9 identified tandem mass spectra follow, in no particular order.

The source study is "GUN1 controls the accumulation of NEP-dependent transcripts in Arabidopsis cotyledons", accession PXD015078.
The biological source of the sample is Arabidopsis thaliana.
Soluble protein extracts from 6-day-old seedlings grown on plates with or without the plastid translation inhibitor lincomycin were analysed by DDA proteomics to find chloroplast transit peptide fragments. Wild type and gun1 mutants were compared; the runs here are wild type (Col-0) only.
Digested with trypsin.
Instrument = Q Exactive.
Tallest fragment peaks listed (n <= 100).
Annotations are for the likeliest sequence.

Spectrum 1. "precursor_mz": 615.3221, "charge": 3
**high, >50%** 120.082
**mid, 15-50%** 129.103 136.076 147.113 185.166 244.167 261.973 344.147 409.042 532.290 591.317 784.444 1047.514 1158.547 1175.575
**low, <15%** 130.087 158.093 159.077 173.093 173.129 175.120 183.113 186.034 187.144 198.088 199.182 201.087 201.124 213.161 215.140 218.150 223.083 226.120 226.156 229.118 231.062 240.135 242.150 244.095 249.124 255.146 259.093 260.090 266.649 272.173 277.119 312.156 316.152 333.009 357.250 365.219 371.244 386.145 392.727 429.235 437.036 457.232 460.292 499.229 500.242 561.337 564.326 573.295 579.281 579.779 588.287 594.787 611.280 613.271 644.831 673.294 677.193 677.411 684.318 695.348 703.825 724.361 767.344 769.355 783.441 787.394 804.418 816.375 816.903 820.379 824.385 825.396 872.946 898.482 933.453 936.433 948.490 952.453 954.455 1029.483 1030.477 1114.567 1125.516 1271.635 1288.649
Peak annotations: 185.166 a_2 | 344.147 LDD internal | 129.103 y_1-18 | 1047.514 y_9 | 1175.575 y_10 | 147.113 y_1 | 1158.547 y_10-17 | 457.232 LDDL internal | 213.161 b_2 | 579.779 y_10-17^2 | 371.244 y_3-18 | 130.087 y_1-17 | 804.418 y_7 | 1030.477 y_9-17 | 933.453 y_8 | 1288.649 y_11 | 588.287 y_10^2 | 644.831 y_11^2 | 460.292 y_4 | 579.281 y_10-18^2 | 787.394 y_7-17 | 872.946 y_15^2 | 1271.635 y_11-17 | 561.337 y_5 | 1029.483 y_9-18
Candidate: VLDDLIQNENETANKK
Match confidence: very strong, 99%
Modifications: none | Molecular formula: C77H130N22O30 | Theoretical neutral mass: 1842.9323 Da | Order not shown by the fragments: D3-L5, N10-E11, A13-K15

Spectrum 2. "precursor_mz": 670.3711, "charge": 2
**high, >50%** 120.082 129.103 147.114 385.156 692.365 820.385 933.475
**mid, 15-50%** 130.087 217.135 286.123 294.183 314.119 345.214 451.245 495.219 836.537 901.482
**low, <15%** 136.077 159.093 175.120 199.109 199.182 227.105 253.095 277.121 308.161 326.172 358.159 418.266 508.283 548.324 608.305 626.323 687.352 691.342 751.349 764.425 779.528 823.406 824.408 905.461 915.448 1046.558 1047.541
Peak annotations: 120.082 imm F | 147.114 y_1 | 933.475 b_8 | 820.385 b_7 | 129.103 y_1-18 | 294.183 y_2 | 901.482 y_7 | 451.245 y_7^2 | 130.087 y_1-17 | 495.219 IHDE internal | 764.425 y_6 | 1046.558 b_9 | 691.342 b_6 | 326.172 b_3 | 308.161 b_3-18 | 253.095 HD internal
Candidate: (-17.03)-QTLIHDELLFK
Match confidence: very strong, 99%
Modifications: cyclisation to pyroglutamate on the N-terminus | Molecular formula: C63H98N14O18 | Theoretical neutral mass: 1338.7184 Da | Order not shown by the fragments: Q1-L3

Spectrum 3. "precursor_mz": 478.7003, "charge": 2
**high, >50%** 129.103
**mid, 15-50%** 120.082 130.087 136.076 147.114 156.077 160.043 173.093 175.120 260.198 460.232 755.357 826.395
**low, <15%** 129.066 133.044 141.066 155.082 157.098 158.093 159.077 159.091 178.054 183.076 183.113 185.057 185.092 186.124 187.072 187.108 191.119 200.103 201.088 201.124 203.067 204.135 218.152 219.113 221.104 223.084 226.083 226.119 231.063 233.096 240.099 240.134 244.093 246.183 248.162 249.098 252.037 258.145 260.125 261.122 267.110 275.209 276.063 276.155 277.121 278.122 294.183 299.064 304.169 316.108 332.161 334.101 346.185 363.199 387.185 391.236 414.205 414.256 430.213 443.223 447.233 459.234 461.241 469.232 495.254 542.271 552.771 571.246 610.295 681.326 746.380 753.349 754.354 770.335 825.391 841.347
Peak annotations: 136.076 imm Y | 175.120 y_1 | 447.233 y_4 | 159.077 a_2 | 610.295 y_5 | 133.044 imm C(cam) | 770.335 y_6 | 158.093 y_1-17 | 187.072 b_2 | 346.185 y_3
Candidate: ADC(+57.02)YTGNR
Match confidence: strong, 90%
Modifications: carbamidomethylation on C3 | Molecular formula: C37H57N13O15S | Theoretical neutral mass: 955.3818 Da | Order not shown by the fragments: A1-D2, G6-N7

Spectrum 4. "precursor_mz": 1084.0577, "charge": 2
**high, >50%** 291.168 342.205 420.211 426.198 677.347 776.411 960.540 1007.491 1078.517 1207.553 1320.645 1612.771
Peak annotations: 677.347 y_7 | 1207.553 y_12 | 342.205 b_3 | 1320.645 y_13 | 1007.491 y_10 | 776.411 y_8 | 420.211 y_4 | 291.168 y_3 | 1078.517 y_11 | 960.540 b_8
Candidate: LLDFTEKLEAAC(+57.02)VGTVESGK
Match confidence: strong, 90%
Modifications: carbamidomethylation on C12 | Molecular formula: C94H155N23O33S | Theoretical neutral mass: 2166.0878 Da | Order not shown by the fragments: L1-D3, F4-K7, A11-C12, G14-V16, S18-K20

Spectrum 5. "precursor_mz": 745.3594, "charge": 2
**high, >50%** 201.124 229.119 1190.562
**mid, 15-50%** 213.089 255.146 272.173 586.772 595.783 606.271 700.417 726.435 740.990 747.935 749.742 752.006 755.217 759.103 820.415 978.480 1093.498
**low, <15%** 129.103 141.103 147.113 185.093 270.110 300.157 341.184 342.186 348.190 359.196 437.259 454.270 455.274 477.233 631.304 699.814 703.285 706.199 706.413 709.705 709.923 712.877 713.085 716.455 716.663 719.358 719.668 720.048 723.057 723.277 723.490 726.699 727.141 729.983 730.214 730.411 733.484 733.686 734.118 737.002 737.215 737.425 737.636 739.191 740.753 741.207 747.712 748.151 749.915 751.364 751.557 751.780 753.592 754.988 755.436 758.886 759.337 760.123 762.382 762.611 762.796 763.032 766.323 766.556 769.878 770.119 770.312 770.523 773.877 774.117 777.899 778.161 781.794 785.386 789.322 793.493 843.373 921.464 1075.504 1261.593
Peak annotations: 201.124 a_2 | 229.119 b_2 | 1190.562 y_11 | 595.783 y_11^2 | 978.480 y_9 | 1093.498 y_10 | 820.415 y_7 | 606.271 y_5 | 586.772 y_11-18^2 | 631.304 y_12^2 | 477.233 y_4 | 129.103 y_1-18 | 348.190 y_3 | 719.358 y_6 | 270.110 PDG internal | 1261.593 y_12 | 921.464 y_8 | 300.157 b_3 | 147.113 y_1 | 1075.504 y_10-18
Candidate: DIAPDGTTLEESNK
Match confidence: very strong, 99%
Modifications: none | Molecular formula: C61H100N16O27 | Theoretical neutral mass: 1488.6944 Da | Order not shown by the fragments: D1-I2, S12-N13

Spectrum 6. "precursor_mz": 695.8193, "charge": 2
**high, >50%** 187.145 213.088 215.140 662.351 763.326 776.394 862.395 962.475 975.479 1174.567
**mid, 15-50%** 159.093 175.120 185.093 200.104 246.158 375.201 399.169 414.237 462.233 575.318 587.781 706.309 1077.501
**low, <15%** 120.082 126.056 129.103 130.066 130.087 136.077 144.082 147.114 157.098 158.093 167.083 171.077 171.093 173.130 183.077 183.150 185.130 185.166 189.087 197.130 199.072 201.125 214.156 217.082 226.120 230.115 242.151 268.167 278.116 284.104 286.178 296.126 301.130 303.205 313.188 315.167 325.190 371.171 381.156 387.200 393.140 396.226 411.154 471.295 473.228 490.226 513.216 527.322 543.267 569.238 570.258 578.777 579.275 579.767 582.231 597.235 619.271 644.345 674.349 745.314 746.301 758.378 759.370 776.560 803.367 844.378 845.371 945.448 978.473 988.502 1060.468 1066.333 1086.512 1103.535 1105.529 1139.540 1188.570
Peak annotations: 776.394 y_7 | 213.088 PD internal | 962.475 y_8 | 662.351 y_6 | 246.158 y_2 | 587.781 y_10^2 | 1077.501 y_9 | 462.233 y_4 | 159.093 imm W | 575.318 y_5 | 175.120 y_1 | 375.201 y_3 | 185.093 SP internal | 399.169 PDW internal | 759.370 y_7-17 | 189.087 a_2 | 199.072 b_2-18 | 513.216 PDWN internal | 201.125 SL internal | 945.448 y_8-17 | 173.130 SL-28 internal | 411.154 b_4-18 | 578.777 y_10-18^2 | 1060.468 y_9-17 | 217.082 b_2 | 597.235 b_5-18 | 158.093 y_1-17 | 758.378 y_7-18 | 301.130 WN internal | 644.345 y_6-18 | 167.083 SP-18 internal | 296.126 b_3-18 | 157.098 SP-28 internal | 473.228 y_8-17^2 | 315.167 NSL internal
Candidate: ESPDWNSLSEAR
Match confidence: very strong, 99%
Modifications: none | Molecular formula: C58H87N17O23 | Theoretical neutral mass: 1389.6161 Da | Order not shown by the fragments: E1-S2

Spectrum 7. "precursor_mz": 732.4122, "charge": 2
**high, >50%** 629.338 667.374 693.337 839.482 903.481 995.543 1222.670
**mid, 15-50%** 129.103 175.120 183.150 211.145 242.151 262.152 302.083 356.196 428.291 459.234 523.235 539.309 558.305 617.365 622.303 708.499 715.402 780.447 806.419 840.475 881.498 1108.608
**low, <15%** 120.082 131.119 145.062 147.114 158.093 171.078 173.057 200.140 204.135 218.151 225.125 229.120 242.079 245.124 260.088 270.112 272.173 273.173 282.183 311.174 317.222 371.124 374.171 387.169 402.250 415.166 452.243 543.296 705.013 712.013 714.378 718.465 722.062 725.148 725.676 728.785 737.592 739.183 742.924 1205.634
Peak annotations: 667.374 y_5 | 1222.670 y_10 | 995.543 y_8 | 175.120 y_1 | 242.151 b_2 | 356.196 b_3 | 881.498 y_7 | 539.309 y_4 | 780.447 y_6 | 1108.608 y_9 | 402.250 y_3 | 1205.634 y_10-17 | 225.125 b_2-17 | 158.093 y_1-17
Candidate: IQNLNTLQHNLR
Match confidence: very strong, 99%
Modifications: none | Molecular formula: C62H106N22O19 | Theoretical neutral mass: 1462.8005 Da | Order not shown by the fragments: I1-Q2, N10-L11

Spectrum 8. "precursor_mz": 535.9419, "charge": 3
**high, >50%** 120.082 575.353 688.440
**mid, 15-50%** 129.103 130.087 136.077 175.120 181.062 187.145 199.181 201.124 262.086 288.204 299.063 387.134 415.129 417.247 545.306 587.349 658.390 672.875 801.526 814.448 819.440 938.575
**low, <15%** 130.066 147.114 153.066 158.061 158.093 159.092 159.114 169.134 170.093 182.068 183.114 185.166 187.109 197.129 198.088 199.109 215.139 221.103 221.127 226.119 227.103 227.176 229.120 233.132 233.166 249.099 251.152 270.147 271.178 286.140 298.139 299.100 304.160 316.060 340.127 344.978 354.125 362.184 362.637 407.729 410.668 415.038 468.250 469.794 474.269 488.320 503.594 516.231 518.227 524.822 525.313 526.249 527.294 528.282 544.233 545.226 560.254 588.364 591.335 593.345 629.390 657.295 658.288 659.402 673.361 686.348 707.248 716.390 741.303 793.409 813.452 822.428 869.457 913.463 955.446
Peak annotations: 575.353 y_5 | 688.440 y_6 | 175.120 y_1 | 288.204 y_2 | 801.526 y_7 | 136.077 imm Y | 672.875 y_11^2 | 262.086 b_2 | 938.575 y_8 | 488.320 y_4 | 525.313 y_9-17^2 | 469.794 y_8^2 | 198.088 b_2-64 | 591.335 y_10^2 | 271.178 y_2-17 | 158.093 y_1-17 | 516.231 b_8^2 | 524.822 y_9-18^2
Candidate: NM(+15.99)YDQHLLSSILR
Match confidence: very strong, 99%
Modifications: oxidation on M2 | Molecular formula: C69H112N20O22S | Theoretical neutral mass: 1604.7981 Da | Order not shown by the fragments: N1-M2, D4-Q5, S10-I11

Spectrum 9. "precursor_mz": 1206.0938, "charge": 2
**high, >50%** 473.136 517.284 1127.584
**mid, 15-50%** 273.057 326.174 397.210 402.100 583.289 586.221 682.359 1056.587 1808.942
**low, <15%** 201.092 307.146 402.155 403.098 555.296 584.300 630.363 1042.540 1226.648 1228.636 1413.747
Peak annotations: 1127.584 y_10 | 517.284 y_4 | 397.210 PLDA internal | 682.359 PLDAWV internal | 326.174 PLD internal | 583.289 PLDAW internal | 1808.942 y_16 | 1226.648 y_11 | 555.296 y_10-18^2 | 307.146 y_2 | 630.363 y_5
Candidate: C(+57.02)EEAIPLDAWVPADDVLPLC(+57.02)K
Match confidence: strong, 90%
Modifications: carbamidomethylation on C1 and carbamidomethylation on C20 | Molecular formula: C107H167N25O34S2 | Theoretical neutral mass: 2410.1549 Da | Order not shown by the fragments: C1-I5, P6-W10, P12-V16, P18-L19, C20-K21